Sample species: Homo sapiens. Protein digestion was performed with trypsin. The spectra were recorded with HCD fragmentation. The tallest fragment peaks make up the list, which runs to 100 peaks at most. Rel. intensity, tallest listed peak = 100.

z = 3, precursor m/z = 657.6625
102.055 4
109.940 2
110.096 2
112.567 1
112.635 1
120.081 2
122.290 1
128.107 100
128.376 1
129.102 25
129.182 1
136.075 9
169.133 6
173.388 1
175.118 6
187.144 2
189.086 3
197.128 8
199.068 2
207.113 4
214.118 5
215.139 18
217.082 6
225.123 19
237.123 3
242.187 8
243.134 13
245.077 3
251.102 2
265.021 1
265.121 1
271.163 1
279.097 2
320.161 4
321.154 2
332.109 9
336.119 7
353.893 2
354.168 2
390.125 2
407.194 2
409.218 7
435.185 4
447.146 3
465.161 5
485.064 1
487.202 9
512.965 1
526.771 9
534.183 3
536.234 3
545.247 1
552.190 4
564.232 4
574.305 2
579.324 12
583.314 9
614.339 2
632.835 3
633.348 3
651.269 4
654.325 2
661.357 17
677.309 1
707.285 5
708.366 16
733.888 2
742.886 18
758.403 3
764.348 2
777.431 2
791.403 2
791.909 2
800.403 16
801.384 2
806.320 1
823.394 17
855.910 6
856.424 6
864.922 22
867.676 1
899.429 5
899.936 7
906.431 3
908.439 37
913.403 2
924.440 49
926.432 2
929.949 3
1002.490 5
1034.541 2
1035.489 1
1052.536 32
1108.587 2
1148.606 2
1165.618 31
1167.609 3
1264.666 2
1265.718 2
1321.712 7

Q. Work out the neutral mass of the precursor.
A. 1969.966 Da, obtained as 3 × (m/z − 1.00728).

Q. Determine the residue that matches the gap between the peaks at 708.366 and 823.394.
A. The step is 115.028; aspartate (D) has residue mass 115.027 and matches it.

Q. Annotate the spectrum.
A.
imm E	102.055
a1	128.107
imm Y	136.075
y1	175.118
internal SE-CO	189.086
a2	215.139
internal SE	217.082
b2-H2O	225.123
internal LK	242.187
b2	243.134
internal ED	245.077
internal DY-CO	251.102
internal DY	279.097
internal YGV	320.161
y2-NH3	321.154
internal SED	332.109
internal DYG	336.119
b3-H2O	354.168
y3	409.218
internal DYGV	435.185
internal EDYG	465.161
b4	487.202
y9^2	526.771
y10-H2O^2	574.305
y5	579.324
y10^2	583.314
y12^2	661.357
b6	707.285
y6	708.366
y13-H2O^2	733.888
y13^2	742.886
y14-H2O^2	791.403
y14-H2O^2 isotope	791.909
y14^2	800.403
y7	823.394
y15-H2O^2	855.910
y15^2	864.922
y16-H2O^2	899.429
y16-H2O^2 isotope	899.936
y8-H2O	906.431
y16^2	908.439
y8	924.440
y9	1052.536
y10	1165.618
y12	1321.712

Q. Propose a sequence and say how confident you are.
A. [Acetyl]-LSEDYGVLKTDEGIAYR
Certainty: 0.99